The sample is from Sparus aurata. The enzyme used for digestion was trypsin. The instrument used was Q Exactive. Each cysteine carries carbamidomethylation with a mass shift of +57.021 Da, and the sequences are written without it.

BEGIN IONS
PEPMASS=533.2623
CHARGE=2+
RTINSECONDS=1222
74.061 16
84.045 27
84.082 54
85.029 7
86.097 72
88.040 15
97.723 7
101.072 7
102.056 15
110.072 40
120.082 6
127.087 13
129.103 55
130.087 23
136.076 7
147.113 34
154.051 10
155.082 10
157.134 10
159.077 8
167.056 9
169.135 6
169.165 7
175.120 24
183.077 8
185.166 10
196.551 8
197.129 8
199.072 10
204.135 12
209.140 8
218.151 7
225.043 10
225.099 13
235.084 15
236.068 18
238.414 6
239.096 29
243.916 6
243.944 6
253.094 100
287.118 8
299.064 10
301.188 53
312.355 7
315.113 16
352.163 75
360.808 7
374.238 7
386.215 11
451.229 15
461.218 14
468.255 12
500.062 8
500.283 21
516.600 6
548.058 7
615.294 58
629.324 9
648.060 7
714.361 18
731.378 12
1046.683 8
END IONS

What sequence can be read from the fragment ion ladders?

Precursor at m/z 533.2623 and 2+, hence neutral mass 1064.510 Da.

The y ladder begins at 19.018 (water plus a proton) and is read from the C-terminus:
y1 147.113: +128.095 = K
y2 204.135: +57.022 = G
y3 301.188: +97.053 = P
y4 461.218: +160.030 = C(+57.02)
y6 615.294: +154.076 = a gap consistent with G + P
y7 714.361: +99.067 = V
MH+ exceeds the last y ion by 351.16, corresponding to a gap, left open

Beginning at a proton (1.007), read the b ions from the N-terminus:
b2 253.094: +252.087 = a gap consistent with D + H
b3 352.163: +99.069 = V
b4 451.229: +99.066 = V

Together the steps give <252.087>VV<154.076>CPGK, with each open stretch written as its mass.

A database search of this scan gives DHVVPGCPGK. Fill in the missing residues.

252.087 Da is DH, whose residues add up to 252.086.
154.076 Da is PG, whose residues add up to 154.074.
Whole peptide: calculated 1064.507 Da, measured 1064.510.

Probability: 99%
Explained peaks: imm K-NH3 (84.082), a1 (88.040), imm H (110.072), internal PG-CO (127.087), y1-H2O (129.103), y1-NH3 (130.087), y1 (147.113), internal PG (155.082), internal VP-CO (169.135), internal VP (197.129), y2 (204.135), a2 (225.099), b2-H2O (235.084), b2 (253.094), y3 (301.188), internal PGC (315.113), b3 (352.163), b4 (451.229), y4 (461.218), y6 (615.294), y7 (714.361)